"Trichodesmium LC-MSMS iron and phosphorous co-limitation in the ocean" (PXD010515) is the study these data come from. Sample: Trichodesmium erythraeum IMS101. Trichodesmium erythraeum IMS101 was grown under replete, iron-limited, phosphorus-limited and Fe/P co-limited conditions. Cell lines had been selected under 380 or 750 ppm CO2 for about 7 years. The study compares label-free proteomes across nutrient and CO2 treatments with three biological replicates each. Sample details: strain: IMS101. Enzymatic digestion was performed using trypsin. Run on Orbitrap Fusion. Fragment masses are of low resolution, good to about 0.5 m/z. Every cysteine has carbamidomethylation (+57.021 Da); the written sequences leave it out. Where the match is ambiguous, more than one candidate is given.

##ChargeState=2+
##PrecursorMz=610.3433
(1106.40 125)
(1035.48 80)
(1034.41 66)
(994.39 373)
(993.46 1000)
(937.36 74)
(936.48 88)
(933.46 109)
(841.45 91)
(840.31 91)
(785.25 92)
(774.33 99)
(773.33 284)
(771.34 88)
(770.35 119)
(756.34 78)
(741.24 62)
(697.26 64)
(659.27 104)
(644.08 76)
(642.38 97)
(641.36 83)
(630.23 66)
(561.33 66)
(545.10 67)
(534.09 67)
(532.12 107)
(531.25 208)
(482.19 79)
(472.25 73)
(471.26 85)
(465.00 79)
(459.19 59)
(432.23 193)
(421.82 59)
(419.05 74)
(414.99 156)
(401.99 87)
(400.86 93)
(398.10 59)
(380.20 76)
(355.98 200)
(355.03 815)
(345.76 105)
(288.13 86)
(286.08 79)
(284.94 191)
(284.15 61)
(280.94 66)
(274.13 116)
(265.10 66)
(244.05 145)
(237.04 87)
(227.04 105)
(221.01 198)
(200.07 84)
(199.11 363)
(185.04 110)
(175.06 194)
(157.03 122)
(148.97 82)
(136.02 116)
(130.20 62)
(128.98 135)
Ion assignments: 175.06 y1 +R, 274.13 y2 +V, 432.23 y4 +SA, 531.25 y5 +V, 659.27 y6 +Q, 773.33 y7 +N, 936.48 y8 +Y, 993.46 y9 +G, 1106.40 y10 +I, 227.04 b2 +II, 284.15 b3 +G, 561.33 b5 +YN, 157.03 y1-H2O, 756.34 y7-NH3, 770.35 b7-H2O, 199.11 a2, 419.05 a4, 136.02 Imm-Y, 774.33 y7 iso1, 994.39 y9 iso1
Candidate peptides: {"IIGYNQVSAVR": "99%"}
Molecular formula: C54H90N16O16; Matched intensity: 45%; Bond coverage: 9 of 10; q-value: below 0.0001; Order taken from the database: S8-A9